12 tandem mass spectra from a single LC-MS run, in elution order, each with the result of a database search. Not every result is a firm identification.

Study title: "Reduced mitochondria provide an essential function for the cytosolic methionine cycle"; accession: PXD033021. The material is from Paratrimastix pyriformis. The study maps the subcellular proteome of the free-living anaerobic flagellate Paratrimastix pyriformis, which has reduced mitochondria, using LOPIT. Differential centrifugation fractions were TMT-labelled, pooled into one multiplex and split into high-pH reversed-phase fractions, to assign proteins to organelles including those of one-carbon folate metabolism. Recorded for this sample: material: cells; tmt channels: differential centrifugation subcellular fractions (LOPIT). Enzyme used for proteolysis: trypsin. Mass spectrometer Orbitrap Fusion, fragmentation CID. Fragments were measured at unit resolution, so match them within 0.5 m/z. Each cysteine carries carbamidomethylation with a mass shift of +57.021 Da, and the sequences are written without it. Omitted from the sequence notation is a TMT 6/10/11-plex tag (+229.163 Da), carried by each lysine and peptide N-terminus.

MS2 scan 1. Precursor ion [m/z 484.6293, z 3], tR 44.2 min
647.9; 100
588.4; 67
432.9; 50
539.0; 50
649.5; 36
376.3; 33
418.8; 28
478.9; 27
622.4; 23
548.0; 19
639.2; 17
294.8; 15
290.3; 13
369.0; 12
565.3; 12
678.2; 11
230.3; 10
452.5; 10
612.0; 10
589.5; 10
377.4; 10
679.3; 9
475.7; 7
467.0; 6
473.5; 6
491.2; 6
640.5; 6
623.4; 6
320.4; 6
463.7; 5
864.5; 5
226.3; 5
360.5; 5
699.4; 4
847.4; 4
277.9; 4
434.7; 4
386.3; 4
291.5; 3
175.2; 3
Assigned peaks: [(376.3, "y1"), (491.2, "y2"), (588.4, "y3"), (294.8, "y3²⁺"), (386.3, "b1"), (639.2, "b4"), (320.4, "b4²⁺"), (369.0, "b5²⁺"), (864.5, "b6"), (432.9, "b6²⁺"), (539.0, "b8²⁺"), (699.4, "y4-NH3"), (565.3, "b3-NH3"), (622.4, "b4-NH3"), (478.9, "precursor-H2O³⁺"), (377.4, "y1 isotope"), (589.5, "y3 isotope"), (623.4, "b4-NH3 isotope")]
First choice: RPVGPQPDK [99%]
Elemental formula: C59[13C]8H112N16[15N]2O17; Theoretical neutral mass: 1450.8662 Da; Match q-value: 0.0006; Precursor neutral mass: 1450.866 Da; Residues the ladder does not order: P2-G4

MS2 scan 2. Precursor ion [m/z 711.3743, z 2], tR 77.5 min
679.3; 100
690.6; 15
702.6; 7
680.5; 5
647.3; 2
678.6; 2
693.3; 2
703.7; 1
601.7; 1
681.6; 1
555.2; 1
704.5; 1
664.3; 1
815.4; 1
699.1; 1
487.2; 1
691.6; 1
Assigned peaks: [(702.6, "precursor-H2O²⁺")]
First choice: EQVSAVM[+15.9949]AWR [60%]
Precursor neutral mass: 1420.734 Da

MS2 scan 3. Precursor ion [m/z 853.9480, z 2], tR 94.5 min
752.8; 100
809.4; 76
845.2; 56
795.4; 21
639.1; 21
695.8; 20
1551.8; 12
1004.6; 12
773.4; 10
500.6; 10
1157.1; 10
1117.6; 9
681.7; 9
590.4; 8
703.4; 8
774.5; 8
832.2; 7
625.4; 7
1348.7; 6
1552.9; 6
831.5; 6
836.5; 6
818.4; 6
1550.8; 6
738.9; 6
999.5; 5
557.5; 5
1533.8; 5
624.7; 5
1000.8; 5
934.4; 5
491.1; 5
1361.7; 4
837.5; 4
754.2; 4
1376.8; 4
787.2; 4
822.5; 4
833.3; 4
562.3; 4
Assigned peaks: [(1004.6, "y9"), (1117.6, "y10"), (1376.8, "y12"), (491.1, "b2"), (590.4, "b3"), (703.4, "b4"), (1361.7, "b10"), (562.3, "a3"), (845.2, "precursor-H2O²⁺")]
First choice: TCVLGCNTILGNR [99%]
Elemental formula: C67[13C]4H124N21[15N]O22S2; Theoretical neutral mass: 1705.8807 Da; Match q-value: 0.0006; Precursor neutral mass: 1705.881 Da; Residues the ladder does not order: G5-L10, G11-R13

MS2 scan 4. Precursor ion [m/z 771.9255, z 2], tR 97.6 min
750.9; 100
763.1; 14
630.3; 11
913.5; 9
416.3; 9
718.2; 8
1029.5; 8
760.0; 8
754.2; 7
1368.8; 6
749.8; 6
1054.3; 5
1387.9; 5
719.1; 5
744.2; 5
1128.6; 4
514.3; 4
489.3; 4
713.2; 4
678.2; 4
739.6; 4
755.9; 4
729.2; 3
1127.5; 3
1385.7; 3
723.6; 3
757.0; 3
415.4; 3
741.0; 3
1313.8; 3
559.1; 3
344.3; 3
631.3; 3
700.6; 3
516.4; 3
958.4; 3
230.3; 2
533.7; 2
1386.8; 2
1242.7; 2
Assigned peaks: [(958.4, "y9"), (1029.5, "y10"), (1128.6, "y11"), (344.3, "b1"), (514.3, "b3"), (713.2, "b5"), (1368.8, "b12"), (763.1, "precursor-H2O²⁺")]
First choice: NAVAQAAEVLGDR [85%]
Elemental formula: C62[13C]4H112N19[15N]O22; Theoretical neutral mass: 1541.8365 Da; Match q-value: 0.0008; Precursor neutral mass: 1541.836 Da; Residues the ladder does not order: A6-D12

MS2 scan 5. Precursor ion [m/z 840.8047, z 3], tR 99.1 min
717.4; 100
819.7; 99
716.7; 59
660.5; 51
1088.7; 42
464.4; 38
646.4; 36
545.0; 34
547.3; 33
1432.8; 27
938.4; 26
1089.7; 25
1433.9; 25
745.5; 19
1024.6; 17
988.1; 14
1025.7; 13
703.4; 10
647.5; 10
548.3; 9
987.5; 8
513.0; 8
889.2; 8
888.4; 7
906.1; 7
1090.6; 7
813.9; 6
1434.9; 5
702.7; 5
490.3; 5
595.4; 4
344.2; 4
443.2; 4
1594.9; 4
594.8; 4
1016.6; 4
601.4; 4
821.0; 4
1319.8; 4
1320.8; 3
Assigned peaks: [(490.3, "y2"), (547.3, "y3"), (646.4, "y4"), (745.5, "y5"), (1088.7, "y8"), (545.0, "y8²⁺"), (601.4, "y9²⁺"), (464.4, "b4²⁺"), (594.8, "b6²⁺"), (1319.8, "b7"), (660.5, "b7²⁺"), (1432.8, "b8"), (717.4, "b8²⁺"), (888.4, "b11²⁺"), (938.4, "b12²⁺"), (987.5, "b13²⁺"), (548.3, "y3 isotope"), (647.5, "y4 isotope"), (1089.7, "y8 isotope"), (1320.8, "b7 isotope"), (1433.9, "b8 isotope")]
First choice: QKPDTCMIPM[+15.9949]VVVGNK [99%]
Elemental formula: C101[13C]12H193N24[15N]3O30S3; Theoretical neutral mass: 2519.3882 Da; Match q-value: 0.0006; Precursor neutral mass: 2519.392 Da; Residues the ladder does not order: Q1-D4, T5-C6, P9-V11, N15-K16

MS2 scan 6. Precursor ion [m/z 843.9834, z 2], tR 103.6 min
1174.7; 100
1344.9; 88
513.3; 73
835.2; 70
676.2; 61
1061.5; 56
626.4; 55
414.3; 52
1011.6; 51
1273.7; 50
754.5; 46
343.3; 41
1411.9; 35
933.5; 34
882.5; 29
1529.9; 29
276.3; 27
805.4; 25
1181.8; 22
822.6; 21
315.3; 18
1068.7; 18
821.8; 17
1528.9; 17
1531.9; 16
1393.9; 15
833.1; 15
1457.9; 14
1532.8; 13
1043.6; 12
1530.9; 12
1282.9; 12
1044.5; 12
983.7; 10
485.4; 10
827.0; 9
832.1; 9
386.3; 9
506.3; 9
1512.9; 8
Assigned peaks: [(276.3, "y2"), (506.3, "y4"), (676.2, "y6"), (805.4, "y7"), (933.5, "y8"), (1061.5, "y9"), (1174.7, "y10"), (1273.7, "y11"), (1344.9, "y12"), (343.3, "b1"), (414.3, "b2"), (513.3, "b3"), (626.4, "b4"), (754.5, "b5"), (882.5, "b6"), (1011.6, "b7"), (1068.7, "b8"), (1181.8, "b9"), (1282.9, "b10"), (1411.9, "b11"), (1512.9, "b12"), (1043.6, "y9-H2O"), (1393.9, "b11-H2O"), (315.3, "a1"), (386.3, "a2"), (485.4, "a3"), (835.2, "precursor-H2O²⁺")]
First choice: LAVLQQEGLTETR [99%]
Elemental formula: C70[13C]4H128N19[15N]O24; Theoretical neutral mass: 1685.9515 Da; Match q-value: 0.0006; Precursor neutral mass: 1685.952 Da; Residues the ladder does not order: none

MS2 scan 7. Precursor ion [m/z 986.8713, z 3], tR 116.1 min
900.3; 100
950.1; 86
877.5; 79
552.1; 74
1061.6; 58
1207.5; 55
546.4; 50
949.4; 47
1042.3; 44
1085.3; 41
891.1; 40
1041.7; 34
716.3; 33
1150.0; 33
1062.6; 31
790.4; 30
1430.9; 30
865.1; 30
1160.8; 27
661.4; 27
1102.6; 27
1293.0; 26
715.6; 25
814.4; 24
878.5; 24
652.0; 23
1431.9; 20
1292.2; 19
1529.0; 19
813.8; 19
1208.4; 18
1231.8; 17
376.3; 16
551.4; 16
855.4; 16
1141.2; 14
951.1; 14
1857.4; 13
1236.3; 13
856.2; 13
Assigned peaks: [(376.3, "y1"), (661.4, "y4"), (790.4, "y5"), (877.5, "y6"), (1061.6, "y8"), (1160.8, "y9"), (1231.8, "y10"), (1529.0, "y13"), (1102.6, "b7"), (552.1, "b7²⁺"), (652.0, "b9²⁺"), (1430.9, "b10"), (814.4, "b12²⁺"), (900.3, "b14²⁺"), (949.4, "b15²⁺"), (1041.7, "b17²⁺"), (1085.3, "b18²⁺"), (1150.0, "b19²⁺"), (1292.2, "b22²⁺"), (855.4, "b13-H2O²⁺"), (891.1, "b14-H2O²⁺"), (546.4, "y3 or b2"), (716.3, "y12²⁺ or b10²⁺"), (1207.5, "y21²⁺ or b20²⁺"), (878.5, "y6 isotope"), (1062.6, "y8 isotope")]
First choice: RCQLSLDAEQPVTAVALSEDGLK [99%]
Elemental formula: C121[13C]8H218N32[15N]2O42S; Theoretical neutral mass: 2957.5898 Da; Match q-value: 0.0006; Precursor neutral mass: 2957.592 Da; Residues the ladder does not order: R1-D7, A8-E9, P11-V12, A16-L17, D20-L22

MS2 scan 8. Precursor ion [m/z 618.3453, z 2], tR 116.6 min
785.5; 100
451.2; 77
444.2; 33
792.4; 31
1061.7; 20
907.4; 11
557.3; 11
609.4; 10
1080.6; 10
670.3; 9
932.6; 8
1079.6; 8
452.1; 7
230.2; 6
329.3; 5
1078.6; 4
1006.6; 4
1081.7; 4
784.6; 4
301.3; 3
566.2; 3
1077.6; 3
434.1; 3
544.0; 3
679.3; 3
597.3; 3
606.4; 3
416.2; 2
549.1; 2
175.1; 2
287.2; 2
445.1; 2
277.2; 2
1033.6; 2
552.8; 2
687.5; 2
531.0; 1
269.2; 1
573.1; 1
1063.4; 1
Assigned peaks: [(175.1, "y1"), (451.2, "y3"), (566.2, "y4"), (679.3, "y5"), (792.4, "y6"), (907.4, "y7"), (329.3, "b1"), (444.2, "b2"), (557.3, "b3"), (670.3, "b4"), (785.5, "b5"), (932.6, "b6"), (1061.7, "b7"), (549.1, "y4-NH3"), (301.3, "a1"), (416.2, "a2"), (609.4, "precursor-H2O²⁺"), (445.1, "b2 isotope"), (452.1, "y3 isotope")]
First choice: VDLIDFER [99%]
Elemental formula: C53[13C]4H91N12[15N]O17; Theoretical neutral mass: 1234.6760 Da; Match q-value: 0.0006; Precursor neutral mass: 1234.676 Da; Residues the ladder does not order: none

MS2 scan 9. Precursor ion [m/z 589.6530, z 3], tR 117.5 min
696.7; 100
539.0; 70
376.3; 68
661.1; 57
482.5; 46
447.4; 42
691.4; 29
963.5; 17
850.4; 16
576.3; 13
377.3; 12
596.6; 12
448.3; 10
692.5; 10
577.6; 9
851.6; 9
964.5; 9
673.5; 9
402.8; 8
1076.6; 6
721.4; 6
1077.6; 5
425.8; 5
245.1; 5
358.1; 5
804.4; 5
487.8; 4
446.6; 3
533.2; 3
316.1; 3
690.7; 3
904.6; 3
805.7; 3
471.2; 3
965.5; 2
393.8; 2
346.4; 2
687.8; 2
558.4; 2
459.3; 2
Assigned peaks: [(376.3, "y1"), (447.4, "y2"), (576.3, "y3"), (691.4, "y4"), (346.4, "y4²⁺"), (804.4, "y5"), (402.8, "y5²⁺"), (459.3, "y6²⁺"), (533.2, "b3"), (721.4, "b5"), (850.4, "b6"), (425.8, "b6²⁺"), (963.5, "b7"), (482.5, "b7²⁺"), (1076.6, "b8"), (539.0, "b8²⁺"), (596.6, "b9²⁺"), (661.1, "b10²⁺"), (696.7, "b11²⁺"), (558.4, "y3-H2O"), (377.3, "y1 isotope"), (448.3, "y2 isotope"), (692.5, "y4 isotope"), (964.5, "b7 isotope"), (1077.6, "b8 isotope")]
First choice: TAMGMEILDEAK [99%]
Elemental formula: C70[13C]8H133N15[15N]2O24S2; Theoretical neutral mass: 1765.9360 Da; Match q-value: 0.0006; Precursor neutral mass: 1765.937 Da; Residues the ladder does not order: T1-M3, G4-M5

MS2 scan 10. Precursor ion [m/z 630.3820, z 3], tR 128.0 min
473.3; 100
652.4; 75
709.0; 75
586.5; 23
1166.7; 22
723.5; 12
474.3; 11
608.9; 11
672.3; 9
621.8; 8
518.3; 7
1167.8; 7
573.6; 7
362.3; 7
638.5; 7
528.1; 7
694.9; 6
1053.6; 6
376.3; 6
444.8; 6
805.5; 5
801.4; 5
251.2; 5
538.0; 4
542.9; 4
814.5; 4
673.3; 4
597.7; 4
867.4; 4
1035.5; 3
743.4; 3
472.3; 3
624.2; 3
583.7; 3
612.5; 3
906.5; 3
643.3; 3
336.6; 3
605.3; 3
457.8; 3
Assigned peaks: [(376.3, "y1"), (473.3, "y2"), (586.5, "y3"), (723.5, "y4"), (542.9, "y7²⁺"), (605.3, "b3"), (805.5, "b5"), (906.5, "b6"), (1053.6, "b7"), (1166.7, "b8"), (652.4, "b9²⁺"), (709.0, "b10²⁺"), (444.8, "b6-H2O²⁺"), (518.3, "b7-H2O²⁺"), (474.3, "y2 isotope"), (1167.8, "b8 isotope")]
First choice: VLYAETFLHLPK [99%]
Elemental formula: C86[13C]8H147N17[15N]2O21; Theoretical neutral mass: 1888.1228 Da; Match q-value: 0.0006; Precursor neutral mass: 1888.124 Da; Residues the ladder does not order: V1-Y3, A4-E5

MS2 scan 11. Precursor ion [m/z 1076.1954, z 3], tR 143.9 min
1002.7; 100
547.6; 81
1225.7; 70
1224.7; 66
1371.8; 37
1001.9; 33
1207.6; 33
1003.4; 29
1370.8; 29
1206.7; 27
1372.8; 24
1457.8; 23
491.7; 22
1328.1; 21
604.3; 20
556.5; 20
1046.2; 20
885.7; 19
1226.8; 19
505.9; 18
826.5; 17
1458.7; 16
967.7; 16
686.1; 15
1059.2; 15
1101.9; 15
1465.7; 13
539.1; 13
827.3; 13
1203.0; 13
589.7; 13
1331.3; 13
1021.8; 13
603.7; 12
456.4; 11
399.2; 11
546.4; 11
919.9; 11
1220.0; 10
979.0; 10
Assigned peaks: [(826.5, "y8"), (1370.8, "y13"), (686.1, "y13²⁺"), (1457.8, "y14"), (1001.9, "y18²⁺"), (399.2, "b5²⁺"), (456.4, "b6²⁺"), (505.9, "b7²⁺"), (1224.7, "b9"), (885.7, "b13²⁺"), (1328.1, "b22²⁺"), (1207.6, "b9-NH3"), (919.9, "b14-H2O²⁺"), (556.5, "b8²⁺ or y5-NH3"), (1206.7, "b9-H2O or y22-H2O²⁺"), (1458.7, "y14 isotope")]
First choice: GDHEENVTIPDWFSPASCEGPVSVLVR [90%]
Elemental formula: C139[13C]4H217N36[15N]O46S; Theoretical neutral mass: 3225.5604 Da; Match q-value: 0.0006; Precursor neutral mass: 3225.564 Da; Residues the ladder does not order: G1-E5, T8-I9, P10-F13, P15-E19, G20-V22, S23-R27

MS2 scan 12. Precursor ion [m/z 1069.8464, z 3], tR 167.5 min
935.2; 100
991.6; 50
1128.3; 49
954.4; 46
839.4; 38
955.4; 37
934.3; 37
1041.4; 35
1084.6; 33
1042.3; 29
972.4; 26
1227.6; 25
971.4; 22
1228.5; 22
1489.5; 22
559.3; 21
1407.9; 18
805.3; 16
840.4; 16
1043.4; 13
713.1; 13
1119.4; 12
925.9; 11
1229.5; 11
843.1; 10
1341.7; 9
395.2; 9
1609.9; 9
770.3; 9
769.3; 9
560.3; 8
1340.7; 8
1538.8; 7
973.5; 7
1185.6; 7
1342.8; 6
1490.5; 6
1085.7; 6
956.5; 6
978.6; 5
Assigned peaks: [(395.2, "y3"), (839.4, "y7"), (954.4, "y8"), (1041.4, "y9"), (1227.6, "y10"), (1340.7, "y11"), (1119.4, "y20²⁺"), (559.3, "b3"), (971.4, "b7"), (713.1, "b12²⁺"), (769.3, "b13²⁺"), (805.3, "b14²⁺"), (934.3, "b16²⁺"), (1341.7, "b23²⁺"), (560.3, "b3 isotope"), (840.4, "y7 isotope"), (1042.3, "y9 isotope"), (1228.5, "y10 isotope")]
First choice: VTEPGEEPGEGLLAQMLWSDPTDMYGR [90%]
Elemental formula: C137[13C]4H216N33[15N]O47S2; Theoretical neutral mass: 3206.5103 Da; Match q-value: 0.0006; Precursor neutral mass: 3206.517 Da; Residues the ladder does not order: V1-E3, P4-E7, P8-L12, Q15-M16, P21-D23, Y25-R27